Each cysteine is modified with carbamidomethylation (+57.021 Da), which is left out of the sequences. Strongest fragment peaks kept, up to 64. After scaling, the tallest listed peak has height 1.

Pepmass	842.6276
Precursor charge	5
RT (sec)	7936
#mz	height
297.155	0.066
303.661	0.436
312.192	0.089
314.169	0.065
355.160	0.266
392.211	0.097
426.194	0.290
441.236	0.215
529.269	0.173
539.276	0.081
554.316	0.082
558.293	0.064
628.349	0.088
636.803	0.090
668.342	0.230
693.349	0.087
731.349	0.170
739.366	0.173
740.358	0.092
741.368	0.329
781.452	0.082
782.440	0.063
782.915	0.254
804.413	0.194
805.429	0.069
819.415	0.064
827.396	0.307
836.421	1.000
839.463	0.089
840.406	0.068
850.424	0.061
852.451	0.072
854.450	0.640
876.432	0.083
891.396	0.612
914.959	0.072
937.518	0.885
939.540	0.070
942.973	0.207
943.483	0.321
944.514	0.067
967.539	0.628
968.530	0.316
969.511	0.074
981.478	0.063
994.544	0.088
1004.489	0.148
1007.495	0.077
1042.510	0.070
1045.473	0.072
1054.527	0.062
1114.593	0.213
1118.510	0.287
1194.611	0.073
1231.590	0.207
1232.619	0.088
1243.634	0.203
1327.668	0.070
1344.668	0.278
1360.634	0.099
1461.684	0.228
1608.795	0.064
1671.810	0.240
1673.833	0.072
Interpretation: FGNTHALILFETPQEALEAIEGGVPITELNIGSM(+15.99)AHSTGK (prob. 0.90)
PTMs: oxidation on M34; Bonds covered: 18 of 39; Taxon: Streptococcus mutans; Measured neutral mass: 4208.102 Da
Fragment assignments: 312.192 (int PIT), 314.169 (int EAL), 355.160 (int PQE), 392.211 (y4), 426.194 (int PQEA), 529.269 (y5), 539.276 (int PQEAL), 554.316 (int PITEL), 731.349 (y14++), 741.368 (b7), 804.413 (y16-CH4SO++), 827.396 (y16-H2O++), 836.421 (y16++), 854.450 (b8), 876.432 (b16-H2O++), 891.396 (y9), 939.540 (a9), 942.973 (y19++), 943.483 (y19++ iso1), 967.539 (b9), 1004.489 (y10), 1007.495 (y20++), 1054.527 (y11-CH4SO), 1114.593 (b10), 1118.510 (y11), 1194.611 (y34+++), 1231.590 (y12), 1243.634 (b11), 1327.668 (b12-NH3), 1344.668 (b12), 1360.634 (y13), 1461.684 (y14), 1671.810 (y16)

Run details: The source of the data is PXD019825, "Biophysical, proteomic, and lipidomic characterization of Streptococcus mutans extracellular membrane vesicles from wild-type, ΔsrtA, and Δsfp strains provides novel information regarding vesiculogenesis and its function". Species sampled: Streptococcus mutans serotype C. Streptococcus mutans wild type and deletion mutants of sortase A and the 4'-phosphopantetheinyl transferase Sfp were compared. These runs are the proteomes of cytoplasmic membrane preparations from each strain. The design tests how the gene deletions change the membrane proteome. Sample conditions: material: cytoplasmic membrane; medium: Terleckyj defined medium; genotype: wild type. The protein sample was treated with trypsin for digestion. MS instrument: Q Exactive HF.